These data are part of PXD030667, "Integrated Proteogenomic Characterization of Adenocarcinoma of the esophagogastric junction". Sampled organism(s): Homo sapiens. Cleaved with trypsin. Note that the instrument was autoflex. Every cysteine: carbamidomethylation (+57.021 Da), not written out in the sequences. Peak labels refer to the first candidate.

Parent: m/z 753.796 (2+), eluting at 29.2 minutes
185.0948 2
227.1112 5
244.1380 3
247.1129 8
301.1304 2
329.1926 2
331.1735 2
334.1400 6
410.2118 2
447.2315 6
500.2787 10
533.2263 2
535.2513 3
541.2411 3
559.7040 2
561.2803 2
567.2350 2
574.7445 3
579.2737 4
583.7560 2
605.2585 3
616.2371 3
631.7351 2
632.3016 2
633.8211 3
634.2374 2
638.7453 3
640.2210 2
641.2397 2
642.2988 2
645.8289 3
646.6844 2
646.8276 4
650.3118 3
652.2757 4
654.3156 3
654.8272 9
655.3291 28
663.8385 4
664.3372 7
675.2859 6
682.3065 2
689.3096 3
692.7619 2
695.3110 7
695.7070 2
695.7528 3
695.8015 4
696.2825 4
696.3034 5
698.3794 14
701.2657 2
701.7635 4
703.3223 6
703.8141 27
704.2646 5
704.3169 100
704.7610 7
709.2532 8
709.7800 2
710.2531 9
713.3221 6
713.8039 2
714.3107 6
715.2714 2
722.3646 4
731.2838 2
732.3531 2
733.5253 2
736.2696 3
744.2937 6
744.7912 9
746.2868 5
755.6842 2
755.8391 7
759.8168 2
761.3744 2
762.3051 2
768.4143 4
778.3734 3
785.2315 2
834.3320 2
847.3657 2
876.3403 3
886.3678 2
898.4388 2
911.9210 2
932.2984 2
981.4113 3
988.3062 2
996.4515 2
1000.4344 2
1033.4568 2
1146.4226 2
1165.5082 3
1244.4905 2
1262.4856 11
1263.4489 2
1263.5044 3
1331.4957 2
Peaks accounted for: 447.2315 y3 +NWK, 722.3646 y5 +FQ, 785.2315 b6, 932.2984 b7 +F, 834.3320 b7-H3PO4, 1262.4856 b10-H3PO4, 744.7912 precursor-H2O++
Best candidate: GRS[+79.9663]CEDFQNWK
Confidence: fairly confident, 90%
Modified residues: phosphorylation on S3
Protein: E3 ubiquitin-protein ligase RNF31 (RNF31, Q96EP0)
Species: Homo sapiens